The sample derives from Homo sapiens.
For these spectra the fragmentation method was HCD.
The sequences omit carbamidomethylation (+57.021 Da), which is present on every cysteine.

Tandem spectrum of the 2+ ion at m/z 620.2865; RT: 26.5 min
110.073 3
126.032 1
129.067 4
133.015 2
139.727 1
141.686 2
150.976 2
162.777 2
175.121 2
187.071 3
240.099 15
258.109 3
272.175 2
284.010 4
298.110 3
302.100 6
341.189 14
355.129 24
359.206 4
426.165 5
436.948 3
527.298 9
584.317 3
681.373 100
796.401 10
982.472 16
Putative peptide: EQDADPGPASPR
Estimated confidence: 0.99
Mods: none
Chemical formula: C50H78N16O21
Monoisotopic mass: 1238.5527 Da
Mass error: +4.6 ppm
Share of listed intensity explained: 89%
Protein match: Zinc finger and SCAN domain-containing protein 1 (ZSCAN1, Q8NBB4)
Residues: 21-32
Organism: Homo sapiens
Precursor neutral mass: 1238.558 Da
Order not shown by the fragments: E1-Q2, D3-A4, P8-A9
Assignments:
  175.121 y1
  187.071 int. DA
  240.099 b2-H2O
  258.109 b2
  272.175 y2
  302.100 int. DAD
  341.189 y7++
  355.129 b3-H2O
  359.206 y3
  426.165 b4-H2O
  527.298 y5
  584.317 y6
  681.373 y7
  796.401 y8
  982.472 y10